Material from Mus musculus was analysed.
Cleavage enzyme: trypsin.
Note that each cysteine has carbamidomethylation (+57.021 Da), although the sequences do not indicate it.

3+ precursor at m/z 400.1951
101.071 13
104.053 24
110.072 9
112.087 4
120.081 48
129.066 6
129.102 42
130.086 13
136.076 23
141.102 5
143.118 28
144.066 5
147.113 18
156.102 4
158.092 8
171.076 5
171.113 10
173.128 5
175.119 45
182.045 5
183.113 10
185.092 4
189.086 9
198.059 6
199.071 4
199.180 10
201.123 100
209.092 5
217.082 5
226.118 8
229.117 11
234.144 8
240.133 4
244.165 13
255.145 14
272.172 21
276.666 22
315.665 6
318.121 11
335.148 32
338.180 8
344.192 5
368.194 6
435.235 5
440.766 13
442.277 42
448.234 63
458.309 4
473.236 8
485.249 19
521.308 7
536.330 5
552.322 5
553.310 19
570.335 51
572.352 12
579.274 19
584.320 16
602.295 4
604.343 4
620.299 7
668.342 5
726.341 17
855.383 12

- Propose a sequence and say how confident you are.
  TNKEFMLCR (0.99)

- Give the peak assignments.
  M immonium	104.05
R-NH3 immonium	112.09
F immonium	120.08
y(1)-NH3	158.09
y(1)	175.12
b(2)-NH3	199.07
y(2)-NH3	318.12
y(2)	335.15
b(3)	344.19
y(3)	448.23
b(4)	473.24
y(4)	579.27
b(5)-H2O	602.30
b(5)	620.30
y(5)	726.34
y(6)	855.38

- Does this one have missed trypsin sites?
  Yes; the enzyme missed 1, after K3.

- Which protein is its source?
  NADH dehydrogenase [ubiquinone] 1 alpha subcomplex subunit 8 (Ndufa8, Q9DCJ5), residues 39 to 47.

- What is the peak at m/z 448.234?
  Peak at m/z 448.234, assigned y(3): the last 3 residues (LCR), charge 1+.